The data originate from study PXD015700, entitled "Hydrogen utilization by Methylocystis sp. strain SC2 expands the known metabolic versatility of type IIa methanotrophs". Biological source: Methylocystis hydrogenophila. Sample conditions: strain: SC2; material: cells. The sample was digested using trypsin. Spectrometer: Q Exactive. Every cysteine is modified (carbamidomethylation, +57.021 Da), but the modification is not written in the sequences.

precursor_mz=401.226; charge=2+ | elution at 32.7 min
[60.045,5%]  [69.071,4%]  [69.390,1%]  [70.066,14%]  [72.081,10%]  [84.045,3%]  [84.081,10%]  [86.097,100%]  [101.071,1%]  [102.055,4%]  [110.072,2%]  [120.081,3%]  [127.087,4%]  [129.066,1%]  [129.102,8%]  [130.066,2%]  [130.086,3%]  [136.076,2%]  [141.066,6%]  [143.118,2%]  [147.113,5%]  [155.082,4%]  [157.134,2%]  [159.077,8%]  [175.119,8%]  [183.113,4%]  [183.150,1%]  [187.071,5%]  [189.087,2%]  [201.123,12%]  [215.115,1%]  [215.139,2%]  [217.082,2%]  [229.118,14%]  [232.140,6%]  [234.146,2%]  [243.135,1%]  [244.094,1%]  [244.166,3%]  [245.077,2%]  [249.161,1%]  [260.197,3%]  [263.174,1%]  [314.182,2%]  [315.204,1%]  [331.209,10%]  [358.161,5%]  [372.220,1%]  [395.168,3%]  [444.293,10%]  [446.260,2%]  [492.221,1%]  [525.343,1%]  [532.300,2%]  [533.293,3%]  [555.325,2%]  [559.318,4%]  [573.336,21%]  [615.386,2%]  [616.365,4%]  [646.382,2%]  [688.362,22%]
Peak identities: 175.119 (y1), 232.140 (y2), 331.209 (y3), 444.293 (y4), 573.336 (y5), 688.362 (y6), 229.118 (b2), 358.161 (b3), 215.115 (y2-NH3), 314.182 (y3-NH3), 555.325 (y5-H2O), 201.123 (a2), 215.139 (int(EL-CO)), 217.082 (int(DE-CO)), 243.135 (int(EL)), 245.077 (int(DE)), 72.081 (imm. V), 84.045 (imm. E-H2O), 86.097 (imm. L/I), 102.055 (imm. E)
Leading candidate: IDELVGR
Estimated confidence: 99%
Could also be: nothing close
Elemental formula: C34H60N10O12 | Backbone bonds with an ion: 6 of 6 | Observed mass: 800.437 Da